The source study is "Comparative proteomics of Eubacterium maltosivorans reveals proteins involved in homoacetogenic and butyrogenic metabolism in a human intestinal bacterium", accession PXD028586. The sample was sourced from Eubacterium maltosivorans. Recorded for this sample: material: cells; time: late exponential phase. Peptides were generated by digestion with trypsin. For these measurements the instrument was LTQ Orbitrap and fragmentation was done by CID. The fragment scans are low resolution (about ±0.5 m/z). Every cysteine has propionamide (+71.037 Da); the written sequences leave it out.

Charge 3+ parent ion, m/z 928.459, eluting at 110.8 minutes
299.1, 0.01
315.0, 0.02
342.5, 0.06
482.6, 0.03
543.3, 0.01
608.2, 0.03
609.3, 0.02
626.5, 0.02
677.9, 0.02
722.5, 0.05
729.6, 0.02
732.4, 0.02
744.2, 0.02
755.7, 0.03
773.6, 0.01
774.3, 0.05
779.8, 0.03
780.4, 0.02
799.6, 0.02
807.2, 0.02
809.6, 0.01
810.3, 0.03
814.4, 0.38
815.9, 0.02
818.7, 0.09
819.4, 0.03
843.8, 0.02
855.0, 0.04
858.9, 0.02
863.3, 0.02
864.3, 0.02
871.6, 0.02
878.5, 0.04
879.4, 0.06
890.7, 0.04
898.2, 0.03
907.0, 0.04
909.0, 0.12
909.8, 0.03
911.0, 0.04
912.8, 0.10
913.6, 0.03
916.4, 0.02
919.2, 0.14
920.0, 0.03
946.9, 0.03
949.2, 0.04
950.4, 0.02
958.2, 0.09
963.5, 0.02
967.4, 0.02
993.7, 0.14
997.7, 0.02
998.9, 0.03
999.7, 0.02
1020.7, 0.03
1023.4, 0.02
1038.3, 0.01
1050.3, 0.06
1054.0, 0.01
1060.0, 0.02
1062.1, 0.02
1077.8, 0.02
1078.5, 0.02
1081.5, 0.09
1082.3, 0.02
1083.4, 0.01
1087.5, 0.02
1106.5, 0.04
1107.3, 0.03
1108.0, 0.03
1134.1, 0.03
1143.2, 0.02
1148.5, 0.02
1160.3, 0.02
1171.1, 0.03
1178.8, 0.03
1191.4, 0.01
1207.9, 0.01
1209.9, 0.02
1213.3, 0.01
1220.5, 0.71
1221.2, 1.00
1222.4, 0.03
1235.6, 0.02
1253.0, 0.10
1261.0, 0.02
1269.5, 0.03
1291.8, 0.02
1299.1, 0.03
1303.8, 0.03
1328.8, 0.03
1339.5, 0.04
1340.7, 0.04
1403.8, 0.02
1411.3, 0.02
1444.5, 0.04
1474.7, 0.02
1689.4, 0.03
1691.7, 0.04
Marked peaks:
- y14²⁺, 722.5
- y15²⁺ +D, 779.8
- y17²⁺ +EQ[Deamidated], 909.0
- y19²⁺ +AV, 993.7
- y23²⁺, 1221.2
- y23³⁺, 814.4
- y25²⁺ +GV, 1299.1
- b13, 1340.7
- b21²⁺, 1081.5
- y18²⁺ or b19-H2O²⁺, 958.2
Leading candidate: GEGVPMLIAVEQ[Deamidated]DPSGNTHDIGLAYAK
Estimated confidence: 60%
Other candidates: GEGVPMLIAVEQDPSGN[Deamidated]THDIGLAYAK [15%]; GEGVPMLIAVEQDPSGNTHDIGLAYAK isolated at M+1 [5%]; something else [20%]
Precursor neutral mass: 2782.355 Da